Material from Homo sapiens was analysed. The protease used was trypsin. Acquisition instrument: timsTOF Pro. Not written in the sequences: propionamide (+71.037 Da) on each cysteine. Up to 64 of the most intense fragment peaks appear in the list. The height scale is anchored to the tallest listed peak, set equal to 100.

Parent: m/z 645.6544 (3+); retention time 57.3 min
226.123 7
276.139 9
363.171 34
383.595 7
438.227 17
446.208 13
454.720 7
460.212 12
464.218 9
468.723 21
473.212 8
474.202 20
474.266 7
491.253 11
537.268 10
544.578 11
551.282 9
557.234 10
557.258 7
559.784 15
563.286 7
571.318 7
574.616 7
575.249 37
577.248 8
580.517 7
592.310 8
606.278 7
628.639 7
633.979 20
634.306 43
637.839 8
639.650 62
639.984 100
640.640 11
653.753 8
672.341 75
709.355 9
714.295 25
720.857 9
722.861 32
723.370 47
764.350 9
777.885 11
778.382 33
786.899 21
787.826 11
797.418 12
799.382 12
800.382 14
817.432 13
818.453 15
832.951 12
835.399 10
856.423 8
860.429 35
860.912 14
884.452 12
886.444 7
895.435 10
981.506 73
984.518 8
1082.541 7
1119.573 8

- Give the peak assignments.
  - 537.268: y4
- 797.418: y6
- 884.452: y7
- 981.506: y8
- 491.253: y8^2
- 559.784: y9^2
- 672.341: y11^2
- 722.861: y12^2
- 786.899: y13^2
- 860.429: y14^2
- 363.171: b3
- 777.885: y13-18^2
- 778.382: y13-17^2
- 895.435: y15-17^2
- 473.212: b4-18
- 474.202: b4-17
- 575.249: b5-17
- 799.382: b7-18
- 468.723: b8-18^2
- 634.306: b11-18^2
- 639.650: precursor-18^3
- 639.984: precursor-17^3
- 464.218: internal SFQT
- 592.310: internal PSFLF

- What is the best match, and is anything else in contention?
  QSFQTPQHPSFLFQDK (firm, 99%)

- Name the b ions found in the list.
  b3.